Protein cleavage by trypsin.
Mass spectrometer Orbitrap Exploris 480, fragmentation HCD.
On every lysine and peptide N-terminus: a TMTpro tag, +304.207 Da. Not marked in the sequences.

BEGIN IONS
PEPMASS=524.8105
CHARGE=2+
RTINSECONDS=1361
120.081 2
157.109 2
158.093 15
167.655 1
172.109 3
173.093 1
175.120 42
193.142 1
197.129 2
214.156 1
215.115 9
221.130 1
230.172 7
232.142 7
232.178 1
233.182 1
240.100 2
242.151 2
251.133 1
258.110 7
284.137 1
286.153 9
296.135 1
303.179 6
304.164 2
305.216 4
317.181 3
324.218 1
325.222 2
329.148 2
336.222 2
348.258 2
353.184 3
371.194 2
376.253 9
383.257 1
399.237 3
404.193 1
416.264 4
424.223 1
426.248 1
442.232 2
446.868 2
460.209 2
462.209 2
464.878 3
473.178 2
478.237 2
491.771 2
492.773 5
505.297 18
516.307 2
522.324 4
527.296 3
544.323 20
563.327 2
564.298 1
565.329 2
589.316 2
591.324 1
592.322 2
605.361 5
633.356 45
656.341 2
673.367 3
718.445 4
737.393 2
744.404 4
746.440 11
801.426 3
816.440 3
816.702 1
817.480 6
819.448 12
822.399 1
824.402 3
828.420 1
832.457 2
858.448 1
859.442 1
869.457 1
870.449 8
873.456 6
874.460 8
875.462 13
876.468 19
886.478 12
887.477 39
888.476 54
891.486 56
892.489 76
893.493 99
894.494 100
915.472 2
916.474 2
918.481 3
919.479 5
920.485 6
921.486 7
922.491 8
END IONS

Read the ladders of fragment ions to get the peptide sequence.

Precursor neutral mass is 1047.606 Da (m/z 524.8105, charge state 2+).

Here is the y series, read from the C-terminus and starting from water plus a proton (19.018):
y1 175.120: +156.102 = R
y2 232.142: +57.022 = G
y3 303.179: +71.037 = A
y4 416.264: +113.085 = L/I
y5 544.323: +128.059 = Q
y6 673.367: +129.044 = E
Remaining mass between the last y ion and MH+: 375.25 = A with the terminal +304.21

The b-ion series, read from the N-terminus, with a start of 1.007 (one proton):
b1 376.253: +375.246 = A with the terminal +304.21
b2 505.297: +129.044 = E
b3 633.356: +128.059 = Q
b4 746.440: +113.084 = L/I
b5 817.480: +71.040 = A
Delta mass, final b ion to full peptide (MH+ minus water): 213.12 = possibly G + R, or N + V

The peptide matched here is AEQIAGR; its mass is calculated as 1047.600 Da. Note that the steps do not separate L from I.

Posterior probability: 99%
Ions assigned: {"y1-H2O": 157.109, "y1-NH3": 158.093, "y1": 175.120, "y2-NH3": 215.115, "y2": 232.142, "IAG internal": 242.151, "y3-NH3": 286.153, "y3": 303.179, "whole tag": 305.216, "a1": 348.258, "EQI-H2O internal": 353.184, "EQI internal": 371.194, "b1": 376.253, "y4-NH3": 399.237, "y4": 416.264, "EQIA internal": 442.232, "b2": 505.297, "y5-NH3": 527.296, "y5": 544.323, "a3": 605.361, "b3": 633.356, "y6-NH3": 656.341, "y6": 673.367, "a4": 718.445, "b4": 746.440, "b5": 817.480}